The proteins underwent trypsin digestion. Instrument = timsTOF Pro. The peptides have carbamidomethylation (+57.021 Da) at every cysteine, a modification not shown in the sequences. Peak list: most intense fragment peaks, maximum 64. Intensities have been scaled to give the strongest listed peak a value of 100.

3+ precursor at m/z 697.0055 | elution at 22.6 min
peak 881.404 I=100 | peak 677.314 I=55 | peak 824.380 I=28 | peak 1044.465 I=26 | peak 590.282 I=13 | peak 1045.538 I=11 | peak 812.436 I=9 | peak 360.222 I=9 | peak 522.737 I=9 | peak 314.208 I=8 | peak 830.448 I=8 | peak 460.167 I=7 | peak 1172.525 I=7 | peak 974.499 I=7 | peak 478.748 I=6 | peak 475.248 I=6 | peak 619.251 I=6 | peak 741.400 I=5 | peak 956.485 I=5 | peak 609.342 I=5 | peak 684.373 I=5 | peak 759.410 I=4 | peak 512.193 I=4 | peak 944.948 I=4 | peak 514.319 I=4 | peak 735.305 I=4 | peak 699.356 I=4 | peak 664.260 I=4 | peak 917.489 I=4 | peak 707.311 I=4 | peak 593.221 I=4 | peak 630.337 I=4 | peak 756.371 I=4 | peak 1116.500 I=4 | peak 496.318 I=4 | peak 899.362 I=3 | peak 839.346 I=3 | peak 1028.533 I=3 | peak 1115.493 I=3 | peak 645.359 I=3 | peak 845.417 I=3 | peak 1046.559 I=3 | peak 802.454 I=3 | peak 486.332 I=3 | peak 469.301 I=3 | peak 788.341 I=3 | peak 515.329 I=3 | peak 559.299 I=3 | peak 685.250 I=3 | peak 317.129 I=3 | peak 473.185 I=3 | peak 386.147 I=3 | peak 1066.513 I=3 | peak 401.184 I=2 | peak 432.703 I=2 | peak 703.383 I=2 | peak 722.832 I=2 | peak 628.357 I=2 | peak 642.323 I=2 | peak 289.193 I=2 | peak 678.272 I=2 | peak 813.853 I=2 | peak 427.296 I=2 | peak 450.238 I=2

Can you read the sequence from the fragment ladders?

Precursor m/z 697.0055 at 3+ works out to 2087.995 Da neutral mass.

y series (read from the C-terminus; start 19.018, water plus a proton):
y? 360.222: +341.204 = a gap of unknown composition
y? 475.248: +115.026 = D
y? 590.282: +115.034 = D
y? 677.314: +87.032 = S
y? 824.380: +147.066 = F
y? 881.404: +57.024 = G
y? 1044.465: +163.061 = Y
y? 1115.493: +71.028 = A
y? 1172.525: +57.032 = G
Delta (MH+ - last y): 916.48 = a gap of unknown composition

b series read N-terminus first; origin at a proton (1.007):
b? 314.208: +313.201 = a gap of unknown composition
b? 427.296: +113.088 = L/I
b? 514.319: +87.023 = S
b? 645.359: +131.040 = M
b? 759.410: +114.051 = tentatively N, or G + G
b? 830.448: +71.038 = A
b? 917.489: +87.041 = S
b? 974.499: +57.010 = G
b? 1045.538: +71.039 = A

From these steps alone: <gap 313.201>LSM<gap 114.051>ASGAYGFSDD<gap 341.204>. L stands for leucine or isoleucine, which have the same mass.

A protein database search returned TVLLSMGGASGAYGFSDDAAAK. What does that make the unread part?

313.201 Da is TVL, whose residues add up to 313.200.
114.051 Da is GG, whose residues add up to 114.043.
341.204 Da is AAAK, whose residues add up to 341.206.
Total: 2087.983 Da calculated, 2087.995 Da from the precursor.

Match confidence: confident
Explained peaks: 360.222 -> y4; 475.248 -> y5; 590.282 -> y6; 677.314 -> y7; 824.380 -> y8; 881.404 -> y9; 1044.465 -> y10; 522.737 -> y10^2+; 1115.493 -> y11; 1172.525 -> y12; 722.832 -> y16^2+; 788.341 -> y17^2+; 944.948 -> y20^2+; 314.208 -> b3; 427.296 -> b4; 514.319 -> b5; 645.359 -> b6; 759.410 -> b8; 830.448 -> b9; 917.489 -> b10; 974.499 -> b11; 1045.538 -> b12; 496.318 -> b5-H2O; 684.373 -> b7-H2O; 741.400 -> b8-H2O; 812.436 -> b9-H2O; 956.485 -> b11-H2O; 486.332 -> a5; 802.454 -> a9; 317.129 -> internal MGGA; 1116.500 -> y11 iso1